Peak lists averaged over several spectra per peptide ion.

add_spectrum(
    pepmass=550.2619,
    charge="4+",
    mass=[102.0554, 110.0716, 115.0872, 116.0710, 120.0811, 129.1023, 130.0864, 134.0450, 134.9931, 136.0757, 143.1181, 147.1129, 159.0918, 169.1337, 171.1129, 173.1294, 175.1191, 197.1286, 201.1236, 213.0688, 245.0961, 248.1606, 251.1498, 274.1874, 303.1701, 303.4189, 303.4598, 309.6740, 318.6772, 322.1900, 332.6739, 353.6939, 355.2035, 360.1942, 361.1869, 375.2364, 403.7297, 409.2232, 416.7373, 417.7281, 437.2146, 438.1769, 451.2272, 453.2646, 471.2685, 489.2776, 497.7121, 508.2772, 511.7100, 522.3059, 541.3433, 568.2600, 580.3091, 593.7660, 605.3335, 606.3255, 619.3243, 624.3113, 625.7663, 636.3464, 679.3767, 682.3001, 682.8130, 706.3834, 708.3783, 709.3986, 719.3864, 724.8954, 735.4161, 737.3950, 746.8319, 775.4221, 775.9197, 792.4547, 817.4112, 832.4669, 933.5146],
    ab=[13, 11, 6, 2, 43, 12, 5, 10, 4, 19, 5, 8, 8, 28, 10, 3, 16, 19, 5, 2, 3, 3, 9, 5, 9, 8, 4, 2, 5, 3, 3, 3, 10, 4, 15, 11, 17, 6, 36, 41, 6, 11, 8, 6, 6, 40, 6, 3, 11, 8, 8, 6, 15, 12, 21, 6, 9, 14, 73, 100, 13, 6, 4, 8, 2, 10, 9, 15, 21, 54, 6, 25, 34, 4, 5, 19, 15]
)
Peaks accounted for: y1+ (147.1129), y2+ (248.1606), y4+ (508.2772), y5+ (605.3335), y5++ (303.1701), y6+ (706.3834), y6++ (353.6939), b7++ (438.1769), b8++ (511.7100), b9++ (568.2600), b10++ (625.7663), b12++ (746.8319), y1-H2O+ (129.1023), y1-NH3+ (130.0864), y2-NH3++ (116.0710), y7-H2O+ (817.4112), internal-FLDI (489.2776), imm E (102.0554), imm H (110.0716), imm F (120.0811)
First choice: RFM[Oxidation]DDHGFLDIETPM[Oxidation]LTK
Confidence: 99%
Alternative assignments: nothing close
Theoretical neutral mass: 2197.0184 Da
Intensity explained: 28%
Bond coverage: 9 of 17
Species: Escherichia coli
Order not fixed by the main ion series: R1-G7, I11-E12, M15-L16

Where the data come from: The analysed material came from Escherichia coli. Fragmentation type: HCD.